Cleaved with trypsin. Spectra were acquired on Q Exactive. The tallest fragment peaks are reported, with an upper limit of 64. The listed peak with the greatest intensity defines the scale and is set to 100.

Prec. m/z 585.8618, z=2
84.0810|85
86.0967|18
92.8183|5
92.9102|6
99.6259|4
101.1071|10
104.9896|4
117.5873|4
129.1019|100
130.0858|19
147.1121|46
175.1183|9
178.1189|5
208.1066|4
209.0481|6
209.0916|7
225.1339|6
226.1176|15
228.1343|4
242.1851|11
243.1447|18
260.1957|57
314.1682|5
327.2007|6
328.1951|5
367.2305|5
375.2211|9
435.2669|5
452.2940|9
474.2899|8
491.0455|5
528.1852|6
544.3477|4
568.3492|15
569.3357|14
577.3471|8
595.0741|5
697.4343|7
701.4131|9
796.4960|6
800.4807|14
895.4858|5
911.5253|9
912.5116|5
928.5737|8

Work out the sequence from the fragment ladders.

The 2+ precursor at m/z 585.8618 corresponds to a neutral mass of 1169.709 Da.

y series, read from the C-terminus, starting from water plus a proton (19.018):
y1 147.1121: +128.0943 = K
y2 260.1957: +113.0836 = L/I
y3 375.2211: +115.0254 = D
y4 474.2899: +99.0688 = V
y6 701.4131: +227.1232 = a gap consistent with A + R, or L/I + N, or Q + V
y7 800.4807: +99.0676 = V
y8 928.5737: +128.0930 = K
MH+ minus the last y ion: 242.14 = a gap consistent with E + L/I, or K + N

The b ladder begins at 1.007 (a proton) and is read from the N-terminus:
b2 243.1447: +242.1374 = a gap consistent with E + L/I, or K + N
b? 697.4343: +454.2896 = a stretch that the mass alone does not identify
b? 796.4960: +99.0617 = V
b? 911.5253: +115.0293 = D
Interval from the last b ion to the full peptide (MH+ less H2O): 241.18 = a gap consistent with K + L/I

These steps get as far as (242.1374 Da)KV(227.1232 Da)VDLK, leaving the gaps open. L is written for L/I.

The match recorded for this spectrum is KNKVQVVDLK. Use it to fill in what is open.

242.1374: KN, 242.138 by calculation
227.1232: QV, 227.127 by calculation
Whole peptide: calculated 1169.713 Da, measured 1169.709.

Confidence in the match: 0.99
What each peak is: 84.0810 immonium K-NH3 | 86.0967 immonium L/I | 101.1071 a1 | 129.1019 y1-H2O | 130.0858 y1-NH3 | 147.1121 y1 | 225.1339 b2-H2O | 226.1176 b2-NH3 | 228.1343 int VQ | 242.1851 y2-H2O | 243.1447 b2 | 260.1957 y2 | 314.1682 int VVD | 327.2007 int VQV | 375.2211 y3 | 452.2940 b4-H2O | 474.2899 y4 | 577.3471 precursor-NH3++ | 697.4343 b6 | 701.4131 y6 | 796.4960 b7 | 800.4807 y7 | 911.5253 b8 | 928.5737 y8